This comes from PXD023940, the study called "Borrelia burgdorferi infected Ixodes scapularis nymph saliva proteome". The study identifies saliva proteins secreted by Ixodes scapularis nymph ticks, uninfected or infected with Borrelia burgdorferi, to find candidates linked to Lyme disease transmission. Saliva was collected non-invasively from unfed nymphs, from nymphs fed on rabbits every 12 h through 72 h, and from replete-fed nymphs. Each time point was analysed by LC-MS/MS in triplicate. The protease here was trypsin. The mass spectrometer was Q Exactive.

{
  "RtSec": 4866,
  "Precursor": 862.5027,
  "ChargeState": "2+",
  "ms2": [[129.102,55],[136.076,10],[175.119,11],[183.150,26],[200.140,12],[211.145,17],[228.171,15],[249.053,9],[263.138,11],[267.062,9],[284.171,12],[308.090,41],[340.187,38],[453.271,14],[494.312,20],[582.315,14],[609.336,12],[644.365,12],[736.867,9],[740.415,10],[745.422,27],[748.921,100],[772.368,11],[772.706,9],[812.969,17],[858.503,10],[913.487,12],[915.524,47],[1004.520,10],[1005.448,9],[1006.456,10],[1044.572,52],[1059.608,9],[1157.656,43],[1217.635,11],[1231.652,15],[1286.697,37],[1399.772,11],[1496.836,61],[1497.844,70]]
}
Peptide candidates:
  VKPLEIEGLTVEQLR (high, 99%)
Modifications: none
Precursor error: +1.7 ppm
Matched intensity: 64%
Order not fixed by the main ion series: T10-L14
Annotation: 175.119 y1+ | 211.145 b2-NH3+ | 228.171 b2+ | 340.187 internal-PLE | 453.271 internal-PLEI | 582.315 internal-PLEIE | 740.415 y13-NH3++ | 745.422 y6+ | 748.921 y13++ | 812.969 y14++ | 858.503 y7+ | 915.524 y8+ | 1044.572 y9+ | 1157.656 y10+ | 1286.697 y11+ | 1399.772 y12+ | 1496.836 y13+ | 1497.844 y13+ iso1